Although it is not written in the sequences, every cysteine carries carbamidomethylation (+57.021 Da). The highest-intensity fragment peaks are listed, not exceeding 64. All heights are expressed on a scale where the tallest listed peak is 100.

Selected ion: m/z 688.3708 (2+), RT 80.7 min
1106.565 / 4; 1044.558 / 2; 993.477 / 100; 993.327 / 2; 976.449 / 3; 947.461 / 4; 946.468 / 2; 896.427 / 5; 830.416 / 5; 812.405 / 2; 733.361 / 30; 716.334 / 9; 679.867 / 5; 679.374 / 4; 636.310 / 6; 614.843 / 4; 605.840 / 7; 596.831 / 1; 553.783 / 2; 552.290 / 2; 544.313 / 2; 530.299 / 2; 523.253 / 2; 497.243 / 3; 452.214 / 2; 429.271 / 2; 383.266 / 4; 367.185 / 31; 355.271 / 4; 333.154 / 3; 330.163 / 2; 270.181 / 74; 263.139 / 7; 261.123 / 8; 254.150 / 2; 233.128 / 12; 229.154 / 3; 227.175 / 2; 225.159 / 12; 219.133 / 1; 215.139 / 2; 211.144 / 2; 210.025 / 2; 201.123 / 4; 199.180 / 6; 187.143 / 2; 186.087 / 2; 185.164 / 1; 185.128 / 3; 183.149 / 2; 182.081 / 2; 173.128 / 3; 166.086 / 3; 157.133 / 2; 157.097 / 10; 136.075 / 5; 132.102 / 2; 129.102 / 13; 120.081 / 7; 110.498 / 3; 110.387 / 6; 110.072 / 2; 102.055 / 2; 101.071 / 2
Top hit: GVIIPYPPSNRY [99%]
Chemical formula: C65H98N16O17; Precursor error: -1.8 ppm; Intensity explained: 73%; Backbone bonds with an ion: 7 of 11; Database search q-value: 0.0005; Protein: Cytoplasmic FMR1-interacting protein 2 (CYFIP2, Q96F07); Position in protein: 759-770; Species: Homo sapiens
Ion assignments:
1106.565 / 4 y9; 1044.558 / 2 ?; 993.477 / 100 y8; 993.327 / 2 ?; 976.449 / 3 y8-NH3; 947.461 / 4 ?; 946.468 / 2 ?; 896.427 / 5 y7; 830.416 / 5 ?; 812.405 / 2 ?; 733.361 / 30 y6; 716.334 / 9 y6-NH3; 679.867 / 5 ?; 679.374 / 4 ?; 636.310 / 6 y5; 614.843 / 4 ?; 605.840 / 7 ?; 596.831 / 1 ?; 553.783 / 2 y9++; 552.290 / 2 int(PPSNR); 544.313 / 2 ?; 530.299 / 2 ?; 523.253 / 2 ?; 497.243 / 3 y8++; 452.214 / 2 ?; 429.271 / 2 ?; 383.266 / 4 b4; 367.185 / 31 y6++; 355.271 / 4 a4; 333.154 / 3 ?; 330.163 / 2 ?; 270.181 / 74 b3; 263.139 / 7 ?; 261.123 / 8 int(PY); 254.150 / 2 ?; 233.128 / 12 int(PY-CO); 229.154 / 3 ?; 227.175 / 2 int(II); 225.159 / 12 ?; 219.133 / 1 ?; 215.139 / 2 ?; 211.144 / 2 int(IP); 210.025 / 2 ?; 201.123 / 4 ?; 199.180 / 6 int(II-CO); 187.143 / 2 ?; 186.087 / 2 ?; 185.164 / 1 ?; 185.128 / 3 ?; 183.149 / 2 int(IP-CO); 182.081 / 2 y1; 173.128 / 3 ?; 166.086 / 3 ?; 157.133 / 2 ?; 157.097 / 10 b2; 136.075 / 5 imm. Y; 132.102 / 2 ?; 129.102 / 13 a2; 120.081 / 7 ?; 110.498 / 3 ?; 110.387 / 6 ?; 110.072 / 2 ?; 102.055 / 2 ?; 101.071 / 2 ?

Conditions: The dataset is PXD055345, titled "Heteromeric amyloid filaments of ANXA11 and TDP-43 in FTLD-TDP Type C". In terms of species, the sample is from Homo sapiens. Conditions of this sample: material: prefrontal cortex, sarkosyl-insoluble filament extract; clinical group: FTLD-TDP type C; extract: sarkosyl-insoluble, chymotrypsin digest; fraction: 2. The peptides result from digestion with chymotrypsin. Spectra from Q Exactive Plus, fragmentation method HCD.